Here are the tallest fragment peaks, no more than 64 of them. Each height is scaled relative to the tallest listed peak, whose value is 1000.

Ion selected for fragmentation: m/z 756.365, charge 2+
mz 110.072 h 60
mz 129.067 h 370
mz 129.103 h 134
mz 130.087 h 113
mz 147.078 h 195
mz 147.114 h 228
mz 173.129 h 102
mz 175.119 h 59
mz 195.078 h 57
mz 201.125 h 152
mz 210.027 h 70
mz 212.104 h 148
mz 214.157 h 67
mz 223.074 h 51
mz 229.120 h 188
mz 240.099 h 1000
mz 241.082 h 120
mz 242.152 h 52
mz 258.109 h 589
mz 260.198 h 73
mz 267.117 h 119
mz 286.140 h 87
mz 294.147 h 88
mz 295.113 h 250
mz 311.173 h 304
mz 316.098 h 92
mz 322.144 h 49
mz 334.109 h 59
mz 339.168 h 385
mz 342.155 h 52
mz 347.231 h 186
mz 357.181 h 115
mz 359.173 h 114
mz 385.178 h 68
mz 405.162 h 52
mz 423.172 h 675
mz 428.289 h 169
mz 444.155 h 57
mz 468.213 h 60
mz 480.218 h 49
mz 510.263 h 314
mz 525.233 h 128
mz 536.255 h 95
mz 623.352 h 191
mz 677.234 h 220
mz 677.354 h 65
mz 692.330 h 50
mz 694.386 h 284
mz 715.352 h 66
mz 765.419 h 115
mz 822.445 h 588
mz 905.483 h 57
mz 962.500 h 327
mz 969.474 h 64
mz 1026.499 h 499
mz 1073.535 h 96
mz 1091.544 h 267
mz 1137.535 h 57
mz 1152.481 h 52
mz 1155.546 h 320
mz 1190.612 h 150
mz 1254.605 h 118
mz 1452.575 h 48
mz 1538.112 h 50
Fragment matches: 129.07 -> internal-GA, 129.10 -> y1-H2O, 130.09 -> y1-NH3, 147.11 -> y1, 173.13 -> internal-SL-CO, 201.13 -> internal-SL, 229.12 -> internal-VE, 240.10 -> b2-H2O, 241.08 -> b2-NH3, 258.11 -> b2, 260.20 -> y2, 286.14 -> internal-VEG, 316.10 -> internal-EGM(+15.99)-H2O, 334.11 -> internal-EGM(+15.99), 339.17 -> b3-H2O, 347.23 -> y3, 357.18 -> b3, 468.21 -> b4-H2O, 525.23 -> b5-H2O, 677.35 -> y6-NH3, 694.39 -> y6, 765.42 -> y7, 822.45 -> y8, 905.48 -> y9-CH4SO, 962.50 -> y10-CH4SO, 969.47 -> y9, 1026.50 -> y10, 1091.54 -> y11-CH4SO, 1137.54 -> y11-H2O, 1155.55 -> y11, 1190.61 -> y12-CH4SO, 1254.61 -> y12
Possible identities:
1) EQVEGM(+15.99)GASLM(+15.99)SIK 0.99
Modified residues: oxidation on M6 and oxidation on M11 | Elemental formula: C61H106N16O24S2 | Share of listed intensity explained: 64% | Protein match: Nucleoprotein (NP, A0A2Z5DV63) | Position in protein: 425-438

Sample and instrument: Species in the dataset: Influenza B virus and Influenza B virus (B/Yamanashi/61/2008). The sample: strain: B/Yamanashi/61/2008; extract: in-gel tryptic digest. Digestion enzyme: trypsin. MS/MS acquired on Q Exactive.